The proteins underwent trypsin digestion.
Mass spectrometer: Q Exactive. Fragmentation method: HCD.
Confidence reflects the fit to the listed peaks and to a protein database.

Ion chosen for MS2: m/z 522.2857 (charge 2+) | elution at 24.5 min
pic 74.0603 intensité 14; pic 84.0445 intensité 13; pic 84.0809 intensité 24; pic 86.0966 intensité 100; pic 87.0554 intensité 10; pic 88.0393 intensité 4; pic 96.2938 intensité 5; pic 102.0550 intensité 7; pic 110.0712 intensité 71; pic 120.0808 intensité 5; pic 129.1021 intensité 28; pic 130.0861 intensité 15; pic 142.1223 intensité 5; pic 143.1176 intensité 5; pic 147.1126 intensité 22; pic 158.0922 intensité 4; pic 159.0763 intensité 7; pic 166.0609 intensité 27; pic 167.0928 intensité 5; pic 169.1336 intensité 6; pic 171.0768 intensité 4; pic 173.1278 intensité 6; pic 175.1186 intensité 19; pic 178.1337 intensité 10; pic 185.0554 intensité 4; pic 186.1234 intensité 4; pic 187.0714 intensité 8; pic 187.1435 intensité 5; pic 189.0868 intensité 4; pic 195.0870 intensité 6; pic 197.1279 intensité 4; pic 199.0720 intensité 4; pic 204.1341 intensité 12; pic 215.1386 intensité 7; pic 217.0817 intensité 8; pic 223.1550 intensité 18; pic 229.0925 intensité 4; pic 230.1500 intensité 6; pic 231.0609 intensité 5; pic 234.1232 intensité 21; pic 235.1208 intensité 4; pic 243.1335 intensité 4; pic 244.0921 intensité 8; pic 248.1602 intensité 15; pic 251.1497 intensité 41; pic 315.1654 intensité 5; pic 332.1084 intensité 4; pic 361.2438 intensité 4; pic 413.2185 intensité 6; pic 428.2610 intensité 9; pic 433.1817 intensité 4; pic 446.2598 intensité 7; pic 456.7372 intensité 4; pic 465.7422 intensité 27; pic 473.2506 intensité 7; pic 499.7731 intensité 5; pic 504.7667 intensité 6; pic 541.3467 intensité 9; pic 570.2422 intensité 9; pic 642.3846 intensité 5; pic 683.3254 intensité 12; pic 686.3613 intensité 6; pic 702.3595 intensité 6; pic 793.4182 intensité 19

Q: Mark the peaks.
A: 86.0966 [imm. L/I] | 110.0712 [imm. H] | 251.1497 [b2] | 129.1021 [y1-H2O] | 465.7422 [y8^2] | 84.0809 [imm. K-NH3] | 147.1126 [y1] | 793.4182 [y7] | 223.1550 [a2] | 248.1602 [y2] | 130.0861 [y1-NH3] | 74.0603 [imm. T] | 683.3254 [b6] | 87.0554 [imm. N] | 215.1386 [internal-LT] | 195.0870 [internal-HG] | 230.1500 [y2-H2O] | 120.0808 [imm. F] | 167.0928 [internal-HG-CO] | 187.1435 [internal-LT-CO] | 229.0925 [internal-NN] | 197.1279 [internal-LT-H2O] | 433.1817 [internal-GFNN] | 456.7372 [y8-H2O^2] | 361.2438 [y3]

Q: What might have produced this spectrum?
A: LHGFNNLTK [firm, 99%]

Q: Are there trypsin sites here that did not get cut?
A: No.